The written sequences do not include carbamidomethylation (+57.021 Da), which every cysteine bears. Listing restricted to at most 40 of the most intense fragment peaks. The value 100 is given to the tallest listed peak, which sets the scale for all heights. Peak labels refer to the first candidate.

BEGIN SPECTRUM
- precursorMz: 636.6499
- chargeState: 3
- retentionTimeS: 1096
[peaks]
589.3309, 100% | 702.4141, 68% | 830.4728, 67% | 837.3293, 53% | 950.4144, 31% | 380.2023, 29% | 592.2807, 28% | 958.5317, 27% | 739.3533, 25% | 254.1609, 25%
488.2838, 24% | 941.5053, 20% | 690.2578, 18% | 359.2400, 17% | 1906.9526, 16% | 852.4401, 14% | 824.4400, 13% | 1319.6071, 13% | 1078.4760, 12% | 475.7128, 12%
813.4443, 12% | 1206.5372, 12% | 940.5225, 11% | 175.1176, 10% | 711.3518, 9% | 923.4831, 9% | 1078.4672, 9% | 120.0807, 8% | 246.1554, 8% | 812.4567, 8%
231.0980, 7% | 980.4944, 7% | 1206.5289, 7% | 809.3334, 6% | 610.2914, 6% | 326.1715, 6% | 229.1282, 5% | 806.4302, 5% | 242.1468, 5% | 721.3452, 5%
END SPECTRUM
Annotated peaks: [(120.08, "imm. F"), (175.12, "y1"), (229.13, "y2-NH3"), (231.10, "int. TE"), (246.16, "y2"), (254.16, "b2"), (359.24, "y3"), (380.20, "b4-H3PO4"), (475.71, "b8²⁺"), (488.28, "y4"), (589.33, "y5"), (592.28, "b6-H3PO4"), (690.26, "b6"), (702.41, "y6"), (739.35, "b7-H3PO4"), (809.33, "a7"), (812.46, "y7-H2O"), (813.44, "y7-NH3"), (830.47, "y7"), (837.33, "b7"), (852.44, "b8-H3PO4"), (940.52, "y8-H2O"), (941.51, "y8-NH3"), (950.41, "b8"), (958.53, "y8"), (980.49, "b9-H3PO4"), (1078.48, "b9"), (1206.53, "b10"), (1319.61, "b11")]
Proposed peptide: RPGS(ph)PDFLQQLTEIAR - firm
Modifications: phosphorylation on S4
Molecular formula: C80H131N24O28P
Precursor mass error: -1.2 ppm
Neutral mass: 1906.928 Da
Order not fixed by the main ion series: R1-P2, G3-D6

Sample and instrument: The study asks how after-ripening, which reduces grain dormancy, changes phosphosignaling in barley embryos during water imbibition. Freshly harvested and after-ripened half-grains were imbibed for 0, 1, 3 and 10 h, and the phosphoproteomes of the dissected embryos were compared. Sample details: organism: Hordeum vulgare; strain: Golden Promise; material: embryo; extract: phosphopeptide enrichment (HAMMOC, titania). Digestion of the proteins employed trypsin. Run on TripleTOF 5600.